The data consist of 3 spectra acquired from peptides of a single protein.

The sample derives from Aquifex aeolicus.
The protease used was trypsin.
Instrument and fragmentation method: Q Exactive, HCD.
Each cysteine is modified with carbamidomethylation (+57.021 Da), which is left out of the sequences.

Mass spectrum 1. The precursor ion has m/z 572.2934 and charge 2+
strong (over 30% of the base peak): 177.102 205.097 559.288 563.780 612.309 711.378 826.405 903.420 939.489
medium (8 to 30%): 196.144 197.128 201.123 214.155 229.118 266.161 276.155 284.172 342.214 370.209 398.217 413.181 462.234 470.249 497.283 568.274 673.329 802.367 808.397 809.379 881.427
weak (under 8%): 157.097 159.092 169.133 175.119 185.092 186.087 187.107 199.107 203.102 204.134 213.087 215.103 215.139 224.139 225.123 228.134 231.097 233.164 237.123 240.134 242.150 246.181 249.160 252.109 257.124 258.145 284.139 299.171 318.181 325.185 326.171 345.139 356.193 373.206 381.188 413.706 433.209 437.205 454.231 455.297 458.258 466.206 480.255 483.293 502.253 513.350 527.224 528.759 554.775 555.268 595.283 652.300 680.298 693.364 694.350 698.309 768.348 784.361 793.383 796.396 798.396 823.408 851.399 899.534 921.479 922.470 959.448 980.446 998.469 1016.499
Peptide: GFIDVDVNHK, probability 99%
Peak labels: 177.102 -> a2 | 187.107 -> internal DV-CO | 201.123 -> internal ID-CO | 205.097 -> b2 | 215.103 -> internal DV | 229.118 -> internal ID | 252.109 -> internal NH | 266.161 -> y2-H2O | 284.172 -> y2 | 318.181 -> b3 | 356.193 -> y6++ | 381.188 -> y3-NH3 | 398.217 -> y3 | 413.706 -> y7++ | 433.209 -> b4 | 466.206 -> internal DVNH | 470.249 -> y8++ | 480.255 -> y4-NH3 | 497.283 -> y4 | 563.780 -> p-NH3++ | 595.283 -> y5-NH3 | 612.309 -> y5 | 693.364 -> y6-H2O | 694.350 -> y6-NH3 | 711.378 -> y6 | 808.397 -> y7-H2O | 809.379 -> y7-NH3 | 826.405 -> y7 | 921.479 -> y8-H2O | 922.470 -> y8-NH3 | 939.489 -> y8 | 980.446 -> b9-NH3
Likely co-fragmented peptide: QLTENPWEK (2+), giving 242.150 -> b2 | 276.155 -> y2 | 462.234 -> y3 | 559.288 -> y4 | 673.329 -> y5 | 802.367 -> y6 | 903.420 -> y7 | 1016.499 -> y8

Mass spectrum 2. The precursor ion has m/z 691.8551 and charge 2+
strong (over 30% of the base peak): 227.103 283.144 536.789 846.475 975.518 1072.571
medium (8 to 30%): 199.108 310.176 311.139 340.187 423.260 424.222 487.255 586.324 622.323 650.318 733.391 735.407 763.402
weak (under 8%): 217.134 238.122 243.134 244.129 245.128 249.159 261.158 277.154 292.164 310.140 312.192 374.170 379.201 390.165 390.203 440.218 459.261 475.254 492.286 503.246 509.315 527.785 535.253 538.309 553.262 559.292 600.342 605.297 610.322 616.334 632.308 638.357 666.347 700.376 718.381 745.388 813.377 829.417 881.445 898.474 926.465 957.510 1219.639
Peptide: YFPEIFYLYK, probability 99%
Peak labels: 199.108 -> internal PE-CO | 217.134 -> internal FP-CO | 227.103 -> internal PE | 243.134 -> internal EI | 245.128 -> internal FP | 249.159 -> internal YL-CO | 261.158 -> internal IF | 277.154 -> internal YL | 283.144 -> a2 | 292.164 -> y2-H2O | 310.176 -> y2 | 311.139 -> b2 | 340.187 -> internal PEI | 374.170 -> internal FPE | 390.203 -> internal EIF | 423.260 -> y3 | 424.222 -> internal IFY | 440.218 -> internal YLY | 487.255 -> internal FPEI | 527.785 -> y8-H2O++ | 536.789 -> y8++ | 553.262 -> internal EIFY | 586.324 -> y4 | 610.322 -> y9++ | 622.323 -> a5 | 632.308 -> b5-H2O | 650.318 -> b5 | 733.391 -> y5 | 763.402 -> internal PEIFYL | 846.475 -> y6 | 957.510 -> y7-H2O | 975.518 -> y7 | 1072.571 -> y8 | 1219.639 -> y9

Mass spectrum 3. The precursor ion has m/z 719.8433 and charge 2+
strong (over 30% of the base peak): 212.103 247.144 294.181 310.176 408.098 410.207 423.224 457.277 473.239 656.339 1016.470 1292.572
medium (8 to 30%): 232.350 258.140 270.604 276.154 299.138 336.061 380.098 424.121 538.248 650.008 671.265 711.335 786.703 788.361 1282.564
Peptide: RSGQTEEIDFEK, probability 99%
Peak labels: 258.140 -> y2-H2O | 276.154 -> y2 | 423.224 -> y3 | 538.248 -> y4 | 711.335 -> p-NH3++ | 788.361 -> b7 | 1016.470 -> b9 | 1282.564 -> y11 | 1292.572 -> b11

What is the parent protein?
Uncharacterized protein aq_545 (aq_545, O66822).

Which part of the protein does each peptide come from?
RSGQTEEIDFEK (69-80), GFIDVDVNHK (301-310), YFPEIFYLYK (324-333).

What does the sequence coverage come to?
A total of 32 of 399 residues (8%).